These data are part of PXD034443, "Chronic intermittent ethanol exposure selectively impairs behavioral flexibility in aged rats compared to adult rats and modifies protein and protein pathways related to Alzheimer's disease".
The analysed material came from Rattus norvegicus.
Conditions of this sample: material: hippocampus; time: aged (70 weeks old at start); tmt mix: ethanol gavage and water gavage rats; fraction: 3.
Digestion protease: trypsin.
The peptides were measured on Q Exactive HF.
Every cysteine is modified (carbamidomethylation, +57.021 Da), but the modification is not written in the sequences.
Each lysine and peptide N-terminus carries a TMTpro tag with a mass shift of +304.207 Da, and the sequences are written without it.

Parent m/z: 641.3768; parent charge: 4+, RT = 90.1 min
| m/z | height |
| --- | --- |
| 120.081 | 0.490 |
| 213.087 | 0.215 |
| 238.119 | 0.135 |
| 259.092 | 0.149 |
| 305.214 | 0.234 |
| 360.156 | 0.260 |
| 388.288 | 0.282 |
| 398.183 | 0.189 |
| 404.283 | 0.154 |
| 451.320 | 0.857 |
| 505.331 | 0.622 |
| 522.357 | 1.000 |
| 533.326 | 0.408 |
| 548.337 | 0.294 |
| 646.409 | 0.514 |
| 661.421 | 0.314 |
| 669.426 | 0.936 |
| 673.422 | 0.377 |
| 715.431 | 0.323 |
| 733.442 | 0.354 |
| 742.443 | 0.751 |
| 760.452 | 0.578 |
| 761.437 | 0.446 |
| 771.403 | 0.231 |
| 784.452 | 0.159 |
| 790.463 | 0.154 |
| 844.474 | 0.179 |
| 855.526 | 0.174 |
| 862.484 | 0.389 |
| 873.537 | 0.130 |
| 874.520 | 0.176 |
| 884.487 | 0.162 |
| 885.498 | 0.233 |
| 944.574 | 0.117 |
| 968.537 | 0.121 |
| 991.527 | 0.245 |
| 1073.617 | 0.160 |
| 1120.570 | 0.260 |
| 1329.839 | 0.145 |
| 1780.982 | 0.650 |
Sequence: VELSEEELKDLFAK, probability 0.99
Mods: only the fixed ones | Calculated monoisotopic mass: 2561.4774 Da | Matched intensity: 64% | Measured neutral mass: 2561.478 Da | Order not shown by the fragments: K9-D10
Peak assignments: y(2) = 522.357 | y(3) = 669.426 | y(1) = 451.320 | b(10) = 1780.982 | a(2) = 505.331 | b(3) = 646.409 | F immonium = 120.081 | b(2) = 533.326 | b(5) = 862.484 | b(4) = 733.442 | b(4)-H2O = 715.431 | internal-LKD = 661.421 | internal-KD = 548.337 | b(7) = 1120.570 | b(6) = 991.527 | intact tag = 305.214 | b(5)-H2O = 844.474 | b(1) = 404.283 | internal-ELKD = 790.463 | internal-EE = 259.092 | y(6) = 1329.839